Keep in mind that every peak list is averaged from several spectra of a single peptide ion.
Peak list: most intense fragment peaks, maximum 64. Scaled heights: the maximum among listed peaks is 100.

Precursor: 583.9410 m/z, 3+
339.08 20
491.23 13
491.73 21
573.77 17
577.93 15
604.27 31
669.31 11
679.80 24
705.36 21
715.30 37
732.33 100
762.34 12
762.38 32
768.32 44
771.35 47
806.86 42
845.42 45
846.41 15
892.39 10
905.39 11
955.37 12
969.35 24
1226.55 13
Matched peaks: [(604.27, "y5"), (732.33, "y6"), (845.42, "y7"), (491.73, "y8++"), (1226.55, "y10"), (771.35, "y13++"), (806.86, "y14++"), (768.32, "b7"), (905.39, "b8"), (573.77, "b10++"), (715.30, "y6-NH3"), (762.34, "y13-H2O++"), (577.93, "precursor-H2O+++")]
ID: HAIAMEDHIQNNSNR
Certainty: confident, 99%
Elemental formula: C70H112N26O25S
Monoisotopic mass: 1748.8013 Da
Bonds covered: 7 of 14
Order not fixed by the main ion series: I3-M5, E6-D7, N11-R15

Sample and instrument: This sample is of Zea mays origin. Precursor fragmentation: CID.